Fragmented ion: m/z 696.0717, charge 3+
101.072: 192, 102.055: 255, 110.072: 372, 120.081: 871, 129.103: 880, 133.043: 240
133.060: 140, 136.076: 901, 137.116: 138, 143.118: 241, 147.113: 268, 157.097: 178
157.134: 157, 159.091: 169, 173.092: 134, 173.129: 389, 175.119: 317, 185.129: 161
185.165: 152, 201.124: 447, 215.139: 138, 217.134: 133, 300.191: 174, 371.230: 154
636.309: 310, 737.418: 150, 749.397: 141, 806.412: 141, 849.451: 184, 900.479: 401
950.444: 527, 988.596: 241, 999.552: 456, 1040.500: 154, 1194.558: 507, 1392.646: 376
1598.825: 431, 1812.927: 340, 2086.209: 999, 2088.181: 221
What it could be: {"NTR[+10.0083]LEIYVVTAEGLR[+10.0083]PVK[+8.0142]": 0.60}
Neutral mass: 2085.193 Da
Fragment annotation: p 2086.209 | immonium Y 136.076 | b8 999.552 | b7 900.479 | immonium E 102.055 | y9 988.596 | b6 737.418 | y1-H2O 137.116

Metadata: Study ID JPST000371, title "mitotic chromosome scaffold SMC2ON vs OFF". Sample source (organism): Gallus gallus. Recorded for this sample: material: mitotic chromosome scaffold; silac mix: SMC2 on versus SMC2 off. Cleaved with trypsin. Instrument for these spectra: LTQ Orbitrap Velos.